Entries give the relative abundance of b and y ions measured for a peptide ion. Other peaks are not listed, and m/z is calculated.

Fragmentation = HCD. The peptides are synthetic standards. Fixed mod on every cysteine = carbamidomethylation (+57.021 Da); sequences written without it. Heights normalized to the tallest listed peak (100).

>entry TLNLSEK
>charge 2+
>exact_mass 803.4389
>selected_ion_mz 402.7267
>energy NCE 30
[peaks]
mass=147.113, height=21 y1+
mass=215.139, height=25 b2+
mass=276.155, height=14 y2+
mass=329.182, height=3 b3+
mass=352.203, height=3 y6++
mass=363.187, height=35 y3+
mass=476.271, height=15 y4+
mass=529.298, height=2 b5+
mass=590.314, height=100 y5+
mass=658.341, height=1 b6+
mass=703.398, height=18 y6+
$$$$

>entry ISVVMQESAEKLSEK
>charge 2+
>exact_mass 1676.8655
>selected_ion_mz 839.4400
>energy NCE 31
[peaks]
mass=147.113, height=15 y1+
mass=201.123, height=27 b2+
mass=276.155, height=7 y2+
mass=300.192, height=48 b3+
mass=363.187, height=29 y3+
mass=399.260, height=30 b4+
mass=476.271, height=19 y4+
mass=530.301, height=6 b5+
mass=574.793, height=11 y10++
mass=604.366, height=21 y5+
mass=640.314, height=37 y11++
mass=658.350, height=7 b12++
mass=658.359, height=7 b6+
mass=689.848, height=45 y12++
mass=733.409, height=13 y6+
mass=739.382, height=26 y13++
mass=782.898, height=33 y14++
mass=787.402, height=4 b7+
mass=804.446, height=15 y7+
mass=874.434, height=3 b8+
mass=891.478, height=48 y8+
mass=1020.521, height=56 y9+
mass=1074.514, height=3 b10+
mass=1148.579, height=56 y10+
mass=1202.609, height=3 b11+
mass=1279.620, height=100 y11+
mass=1315.693, height=9 b12+
mass=1378.688, height=37 y12+
mass=1402.725, height=3 b13+
mass=1477.757, height=5 y13+
mass=1531.767, height=3 b14+
mass=1564.789, height=3 y14+
$$$$

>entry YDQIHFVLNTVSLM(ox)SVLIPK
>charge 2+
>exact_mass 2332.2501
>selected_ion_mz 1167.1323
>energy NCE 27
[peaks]
mass=244.166, height=100 y2+
mass=357.250, height=26 y3+
mass=407.156, height=24 b3+
mass=657.299, height=35 b5+
mass=804.367, height=48 b6+
mass=839.419, height=19 b14++
mass=903.436, height=44 b7+
mass=907.516, height=40 y16++
mass=932.469, height=20 b16++
mass=1016.520, height=21 b8+
mass=1028.087, height=17 y18++
mass=1045.553, height=16 b18++
mass=1317.745, height=23 y12+
mass=1330.679, height=22 b11+
mass=1430.829, height=20 y13+
mass=1529.897, height=22 y14+
mass=1676.966, height=24 y15+
mass=1814.024, height=18 y16+
$$$$

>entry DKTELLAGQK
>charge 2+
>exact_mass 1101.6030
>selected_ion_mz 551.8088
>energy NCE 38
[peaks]
mass=147.113, height=100 y1+
mass=244.129, height=60 b2+
mass=275.171, height=13 y2+
mass=332.193, height=59 y3+
mass=345.177, height=14 b3+
mass=403.230, height=62 y4+
mass=516.314, height=32 y5+
mass=629.398, height=24 y6+
mass=758.441, height=37 y7+
mass=859.488, height=76 y8+
$$$$

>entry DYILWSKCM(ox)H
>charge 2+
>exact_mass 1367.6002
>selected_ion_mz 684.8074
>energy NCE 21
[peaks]
mass=156.077, height=37 y1+
mass=279.098, height=53 b2+
mass=303.112, height=5 y2+
mass=392.182, height=100 b3+
mass=432.678, height=9 y6++
mass=463.143, height=17 y3+
mass=489.220, height=50 y7++
mass=505.266, height=53 b4+
mass=545.762, height=49 y8++
mass=591.238, height=17 y4+
mass=627.294, height=27 y9++
mass=678.270, height=77 y5+
mass=691.345, height=19 b5+
mass=778.377, height=8 b6+
mass=864.349, height=87 y6+
mass=906.472, height=2 b7+
mass=977.433, height=44 y7+
mass=1066.503, height=3 b8+
mass=1090.517, height=6 y8+
mass=1213.538, height=13 b9+
$$$$

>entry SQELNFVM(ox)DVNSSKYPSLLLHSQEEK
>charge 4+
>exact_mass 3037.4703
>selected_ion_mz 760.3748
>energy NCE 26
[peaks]
mass=147.113, height=7 y1+
mass=216.098, height=83 b2+
mass=276.155, height=6 y2+
mass=345.140, height=47 b3+
mass=379.177, height=5 y6++
mass=458.225, height=13 b4+
mass=572.267, height=5 b5+
mass=620.289, height=5 y5+
mass=640.846, height=13 y11++
mass=653.678, height=4 y17+++
mass=692.020, height=5 y18+++
mass=719.336, height=12 b6+
mass=722.378, height=6 y12++
mass=741.032, height=36 y19+++
mass=757.348, height=17 y6+
mass=774.055, height=63 y20+++
mass=823.077, height=53 y21+++
mass=861.092, height=100 y22+++
mass=870.432, height=12 y7+
mass=898.786, height=50 y23+++
mass=930.479, height=30 y16++
mass=941.800, height=69 y24+++
mass=980.013, height=15 y17++
mass=1037.526, height=21 y18++
mass=1111.044, height=33 y19++
mass=1160.578, height=29 y20++
mass=1234.112, height=12 y21++
mass=1280.684, height=14 y11+
$$$$

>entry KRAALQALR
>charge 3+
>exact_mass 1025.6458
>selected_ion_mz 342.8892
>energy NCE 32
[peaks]
mass=175.119, height=100 y1+
mass=270.684, height=5 b5++
mass=285.203, height=4 b2+
mass=288.203, height=29 y2+
mass=356.240, height=4 b3+
mass=359.240, height=60 y3+
mass=427.278, height=23 b4+
mass=487.299, height=28 y4+
mass=540.362, height=13 b5+
$$$$

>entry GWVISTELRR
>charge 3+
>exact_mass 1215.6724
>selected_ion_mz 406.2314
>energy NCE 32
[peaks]
mass=175.119, height=19 y1+
mass=222.656, height=6 y3++
mass=244.108, height=48 b2+
mass=287.177, height=1 y4++
mass=331.220, height=1 y2+
mass=337.701, height=6 y5++
mass=343.176, height=2 b3+
mass=381.217, height=29 y6++
mass=437.759, height=70 y7++
mass=444.304, height=4 y3+
mass=487.293, height=100 y8++
mass=573.347, height=2 y4+
mass=580.333, height=1 y9++
mass=674.394, height=4 y5+
mass=761.426, height=14 y6+
mass=874.510, height=1 y7+
$$$$